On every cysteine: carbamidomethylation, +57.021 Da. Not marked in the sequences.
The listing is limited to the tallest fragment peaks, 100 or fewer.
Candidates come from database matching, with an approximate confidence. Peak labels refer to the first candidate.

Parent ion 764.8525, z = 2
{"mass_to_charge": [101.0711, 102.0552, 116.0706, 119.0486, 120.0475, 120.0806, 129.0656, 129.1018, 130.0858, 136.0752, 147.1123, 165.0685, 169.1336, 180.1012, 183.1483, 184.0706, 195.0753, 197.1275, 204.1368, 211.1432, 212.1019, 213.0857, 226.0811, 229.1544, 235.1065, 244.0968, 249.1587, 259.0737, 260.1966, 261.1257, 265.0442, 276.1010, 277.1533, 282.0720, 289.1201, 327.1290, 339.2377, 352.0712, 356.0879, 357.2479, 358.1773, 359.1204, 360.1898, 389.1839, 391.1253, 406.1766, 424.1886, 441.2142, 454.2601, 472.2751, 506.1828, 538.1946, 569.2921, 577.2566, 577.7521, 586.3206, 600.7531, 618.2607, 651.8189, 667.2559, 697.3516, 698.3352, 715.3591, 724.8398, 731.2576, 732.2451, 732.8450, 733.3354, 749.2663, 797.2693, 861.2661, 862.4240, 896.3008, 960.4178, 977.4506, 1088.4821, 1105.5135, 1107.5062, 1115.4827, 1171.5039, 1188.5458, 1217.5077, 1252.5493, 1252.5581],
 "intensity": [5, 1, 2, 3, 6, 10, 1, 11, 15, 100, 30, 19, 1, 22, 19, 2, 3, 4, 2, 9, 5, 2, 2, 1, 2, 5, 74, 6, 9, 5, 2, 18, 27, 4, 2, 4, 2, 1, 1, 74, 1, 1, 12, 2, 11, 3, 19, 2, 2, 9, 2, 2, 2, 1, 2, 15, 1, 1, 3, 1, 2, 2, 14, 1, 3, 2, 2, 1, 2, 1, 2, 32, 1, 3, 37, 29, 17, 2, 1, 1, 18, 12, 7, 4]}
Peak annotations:
m/z 147.11: y1
m/z 260.20: y2
m/z 357.25: y3
m/z 472.28: y4
m/z 586.32: y5
m/z 715.36: y6
m/z 862.42: y7
m/z 977.45: y8
m/z 1105.51: y9
m/z 1252.55: y10
m/z 277.15: b2
m/z 424.19: b3
m/z 129.10: y1-H2O
m/z 130.09: y1-NH3
m/z 339.24: y3-H2O
m/z 454.26: y4-H2O
m/z 569.29: y5-NH3
m/z 697.35: y6-H2O
m/z 698.34: y6-NH3
m/z 1088.48: y9-NH3
m/z 1188.55: y10-CH4SO
m/z 618.26: y10-NH3^2
m/z 360.19: b3-CH4SO
m/z 406.18: b3-H2O
m/z 249.16: a2
m/z 183.15: internal PI-CO
m/z 211.14: internal PI
m/z 213.09: internal DP
m/z 261.13: internal LM[Oxidation]
m/z 276.10: internal M[Oxidation]Q
m/z 327.13: internal NDP
m/z 359.12: internal END
m/z 389.18: internal LM[Oxidation]Q
m/z 391.13: internal M[Oxidation]QD
m/z 506.18: internal DFEN
m/z 538.19: internal M[Oxidation]QDF
m/z 101.07: Imm-Q
m/z 102.06: Imm-E
m/z 120.08: Imm-F
m/z 136.08: Imm-Y
Putative peptide: YLM[Oxidation]QDFENDPIK (99%)
Modifications: oxidation on M3 | Molecular formula: C68H101N15O23S | Bonds covered: 10 of 11 | Precursor neutral mass: 1527.690 Da | Order not shown by the fragments: Y1-L2

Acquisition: Proteolysis: trypsin. MS/MS acquired on Q Exactive. Where isotope peaks gave a fragment's charge, it was converted to its singly charged m/z.